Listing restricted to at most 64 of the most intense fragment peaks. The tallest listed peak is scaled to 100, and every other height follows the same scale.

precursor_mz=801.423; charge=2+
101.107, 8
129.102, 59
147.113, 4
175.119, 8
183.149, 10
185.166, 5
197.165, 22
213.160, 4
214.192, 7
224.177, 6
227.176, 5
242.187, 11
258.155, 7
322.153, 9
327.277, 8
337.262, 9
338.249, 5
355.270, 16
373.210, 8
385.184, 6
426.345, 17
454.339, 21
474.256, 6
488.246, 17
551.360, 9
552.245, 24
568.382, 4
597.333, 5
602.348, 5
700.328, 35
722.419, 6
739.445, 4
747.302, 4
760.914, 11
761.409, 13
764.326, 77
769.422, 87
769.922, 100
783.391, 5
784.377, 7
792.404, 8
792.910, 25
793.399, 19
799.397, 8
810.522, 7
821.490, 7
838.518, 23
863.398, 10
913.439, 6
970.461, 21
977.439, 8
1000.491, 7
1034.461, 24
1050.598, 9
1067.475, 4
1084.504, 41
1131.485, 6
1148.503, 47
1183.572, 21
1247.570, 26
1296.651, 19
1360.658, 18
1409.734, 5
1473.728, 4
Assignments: 175.12 y1 +R | 322.15 y2 +M(+15.99) | 552.25 y4 +TE | 764.33 y6 +PD | 863.40 y7 +V | 977.44 y8 +N | 1034.46 y9 +G | 1148.50 y10 +N | 1247.57 y11 +V | 1360.66 y12 +L | 1473.73 y13 +I | 242.19 b2 +KI | 355.27 b3 +L | 454.34 b4 +V | 568.38 b5 +N | 739.45 b7 +GN | 838.52 b8 +V | 1050.60 b10 +PD | 258.16 y2-CH4SO | 488.25 y4-CH4SO | 700.33 y6-CH4SO | 747.30 y6-NH3 | 799.40 y7-CH4SO | 913.44 y8-CH4SO | 970.46 y9-CH4SO | 1084.50 y10-CH4SO | 1131.49 y10-NH3 | 1183.57 y11-CH4SO | 1296.65 y12-CH4SO | 1409.73 y13-CH4SO | 224.18 b2-H2O | 337.26 b3-H2O | 338.25 b3-NH3 | 551.36 b5-NH3 | 722.42 b7-NH3 | 821.49 b8-NH3 | 101.11 a1 | 214.19 a2 | 327.28 a3 | 426.35 a4 | 810.52 a8 | 769.42 prec-CH4SO++ | 792.91 prec-NH3++ | 185.17 internal LV-CO | 213.16 internal LV | 227.18 internal IL | 385.18 internal VNGN | 769.92 prec-CH4SO++ isotope
Putative IDs:
* KILVNGNVPDTEM(+15.99)R [99%]
PTMs: oxidation on M13; Theoretical neutral mass: 1600.8243 Da; Share of listed intensity explained: 82%; Bonds covered: 11 of 13; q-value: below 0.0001; Protein match: ABC transporter ATPase subunit (MMP0272, Q6M0J8); Location: 62-75; Precursor neutral mass: 1600.831 Da; Stretches of unproven order: P9-D10, T11-E12

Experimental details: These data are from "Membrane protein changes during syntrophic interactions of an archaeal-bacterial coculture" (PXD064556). Species in the dataset: Nitratidesulfovibrio vulgaris str. Hildenborough and Methanococcus maripaludis S2. The sample: treatment: monoculture; material: whole cells; medium: CCMA medium, anaerobic, 37 °C; time: stationary phase. The peptides result from digestion with trypsin. Data were collected with HCD fragmentation on Orbitrap Exploris 480.